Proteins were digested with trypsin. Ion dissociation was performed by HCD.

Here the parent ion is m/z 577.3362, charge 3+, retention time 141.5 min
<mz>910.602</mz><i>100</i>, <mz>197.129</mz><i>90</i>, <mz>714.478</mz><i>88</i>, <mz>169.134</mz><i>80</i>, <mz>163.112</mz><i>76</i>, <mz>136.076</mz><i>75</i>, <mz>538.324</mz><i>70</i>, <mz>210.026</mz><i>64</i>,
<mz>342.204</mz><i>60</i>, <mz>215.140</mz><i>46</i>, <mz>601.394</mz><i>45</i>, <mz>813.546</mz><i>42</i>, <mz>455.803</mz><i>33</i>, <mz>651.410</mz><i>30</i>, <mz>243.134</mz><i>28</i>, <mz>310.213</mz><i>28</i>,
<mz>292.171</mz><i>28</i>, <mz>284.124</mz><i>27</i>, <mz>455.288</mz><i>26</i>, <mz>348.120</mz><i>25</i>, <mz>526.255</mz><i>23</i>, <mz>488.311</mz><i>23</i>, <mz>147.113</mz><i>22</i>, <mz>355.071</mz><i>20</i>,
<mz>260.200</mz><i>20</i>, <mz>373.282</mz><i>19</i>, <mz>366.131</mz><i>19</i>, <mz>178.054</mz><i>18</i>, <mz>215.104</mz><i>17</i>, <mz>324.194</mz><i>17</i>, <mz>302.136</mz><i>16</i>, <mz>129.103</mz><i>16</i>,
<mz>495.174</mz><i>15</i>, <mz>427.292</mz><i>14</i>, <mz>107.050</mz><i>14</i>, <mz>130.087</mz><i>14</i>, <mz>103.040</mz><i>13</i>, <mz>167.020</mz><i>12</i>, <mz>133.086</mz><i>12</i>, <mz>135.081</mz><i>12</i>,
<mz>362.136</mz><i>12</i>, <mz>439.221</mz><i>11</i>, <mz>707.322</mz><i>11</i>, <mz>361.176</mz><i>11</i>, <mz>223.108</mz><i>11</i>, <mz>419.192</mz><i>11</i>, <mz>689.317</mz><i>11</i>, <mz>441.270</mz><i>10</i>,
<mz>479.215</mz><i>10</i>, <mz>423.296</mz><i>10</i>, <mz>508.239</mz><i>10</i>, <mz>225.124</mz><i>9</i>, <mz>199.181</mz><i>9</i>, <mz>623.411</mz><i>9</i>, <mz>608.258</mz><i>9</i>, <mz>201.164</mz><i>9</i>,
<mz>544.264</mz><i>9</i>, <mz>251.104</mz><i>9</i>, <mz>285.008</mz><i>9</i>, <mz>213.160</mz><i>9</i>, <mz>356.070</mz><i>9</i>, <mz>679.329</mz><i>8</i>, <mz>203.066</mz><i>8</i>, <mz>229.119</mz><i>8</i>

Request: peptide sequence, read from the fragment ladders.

The uncharged mass of the precursor at m/z 577.3362 (3+) is 1728.987 Da.

y series, C-terminal end first, starting from the mass of water plus a proton (19.018):
y1 147.113: +128.095 = K
y2 260.200: +113.087 = L/I
y3 373.282: +113.082 = L/I
y4 488.311: +115.029 = D
y5 601.394: +113.083 = L/I
y6 714.478: +113.084 = L/I
y7 813.546: +99.068 = V
y8 910.602: +97.056 = P
Subtract the last y ion from the whole peptide (MH+): 819.39 = a gap that this step does not resolve

b series, read from the N-terminus, beginning at a proton (1.007):
b2 243.134: +242.127 = a gap that fits E + L/I, or K + N (order open)
b3 342.204: +99.070 = V
b5 544.264: +202.060 = a gap that fits A + M, or D + S (order open)
b6 707.322: +163.058 = Y

From b 707.322, y 910.602 and the neutral mass: 113.08 = L/I

From these steps alone: {242.127}V{202.060}YLPVLLDLLK. Read L as L or I.

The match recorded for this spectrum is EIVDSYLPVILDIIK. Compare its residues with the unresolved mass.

EI accounts for the 242.127 gap (calc. 242.127).
DS accounts for the 202.060 gap (calc. 202.059).
Calculated mass 1728.991 Da; observed 1728.987 Da.

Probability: 0.99
Explained peaks: y1 +K at 147.113; y2 +I at 260.200; y3 +I at 373.282; y4 +D at 488.311; y5 +L at 601.394; y6 +I at 714.478; y7 +V at 813.546; y8 +P at 910.602; y8(2+) at 455.803; b2 +EI at 243.134; b3 +V at 342.204; b5 +DS at 544.264; b6 +Y at 707.322; y1-18 at 129.103; y1-17 at 130.087; b2-18 at 225.124; b3-18 at 324.194; b4-18 at 439.221; b5-18 at 526.255; b6-18 at 689.317; a2 at 215.140; a6 at 679.329; internal PV-28 at 169.134; internal PV at 197.129; internal DS at 203.066; internal IV at 213.160; internal VD at 215.104; internal SY-28 at 223.108; internal LD at 229.119; internal SY at 251.104; internal VDS-18 at 284.124; internal VDS at 302.136; internal LPV at 310.213; internal DSY-18 at 348.120; internal DSY at 366.131; internal LPVI at 423.296; internal VILD at 441.270; internal ILDI at 455.288; internal DSYL at 479.215; internal PVILD at 538.324; internal PVILDI at 651.410; immonium Y at 136.076